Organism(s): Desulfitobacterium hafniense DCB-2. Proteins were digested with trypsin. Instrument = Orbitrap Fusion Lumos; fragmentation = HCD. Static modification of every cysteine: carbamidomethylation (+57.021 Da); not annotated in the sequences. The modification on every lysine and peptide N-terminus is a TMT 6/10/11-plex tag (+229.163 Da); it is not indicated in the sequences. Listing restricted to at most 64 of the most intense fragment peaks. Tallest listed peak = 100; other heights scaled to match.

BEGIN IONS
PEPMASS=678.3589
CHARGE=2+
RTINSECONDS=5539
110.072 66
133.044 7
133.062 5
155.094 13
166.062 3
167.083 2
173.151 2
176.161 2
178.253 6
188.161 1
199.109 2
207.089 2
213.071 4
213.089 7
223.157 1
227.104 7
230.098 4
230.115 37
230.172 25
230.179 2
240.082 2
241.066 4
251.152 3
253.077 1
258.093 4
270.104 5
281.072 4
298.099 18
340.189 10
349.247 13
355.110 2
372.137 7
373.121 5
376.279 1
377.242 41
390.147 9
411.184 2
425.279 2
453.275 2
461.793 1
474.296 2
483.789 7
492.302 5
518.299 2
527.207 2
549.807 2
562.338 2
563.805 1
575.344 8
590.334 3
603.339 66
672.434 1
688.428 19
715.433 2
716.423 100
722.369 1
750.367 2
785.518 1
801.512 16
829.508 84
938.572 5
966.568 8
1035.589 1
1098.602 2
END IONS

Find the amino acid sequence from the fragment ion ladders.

The neutral mass of the precursor (m/z 678.3589, 2+) is 1354.703 Da.

y ladder, read from the C-terminal end, beginning with water plus a proton (19.018):
y1 133.062: +114.044 = N
y2 230.115: +97.053 = P
y3 390.147: +160.032 = C(+57.02)
y4 527.207: +137.060 = H
Remainder from the last y ion to MH+: 828.50 = a gap that this step does not resolve

Starting from a proton (1.007), the b series reads from the N-terminus:
b1 377.242: +376.235 = F with the terminal +229.16
b2 474.296: +97.054 = P
b3 603.339: +129.043 = E
b4 716.423: +113.084 = L/I
b5 829.508: +113.085 = L/I
b6 966.568: +137.060 = H
MH+ - H2O - last b ion: 371.13 = a gap that this step does not resolve

Calculated mass 1354.691 Da; matched peptide FPELIHCPN. The steps do not tell L from I, so the letters chosen there are not shown by the ladders.

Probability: 0.99
Marked peaks: 716.423 [b4] | 829.508 [b5] | 603.339 [b3] | 110.072 [imm. H] | 377.242 [b1] | 230.115 [y2] | 230.172 [intact tag] | 688.428 [a4] | 298.099 [HC internal] | 801.512 [a5] | 349.247 [a1] | 340.189 [PEL internal] | 390.147 [y3] | 966.568 [b6] | 575.344 [a3] | 213.089 [y2-NH3] | 227.104 [PE internal] | 372.137 [y3-H2O] | 133.044 [imm. C(cam)] | 483.789 [b6++] | 938.572 [a6] | 133.062 [y1] | 270.104 [HC-CO internal] | 373.121 [y3-NH3] | 258.093 [CP internal] | 230.098 [CP-CO internal] | 590.334 [PELIH internal] | 251.152 [IH internal] | 453.275 [PELI internal] | 527.207 [y4] | 750.367 [PELIHC internal] | 474.296 [b2] | 411.184 [IHC internal] | 199.109 [PE-CO internal] | 563.805 [b7++] | 223.157 [IH-CO internal]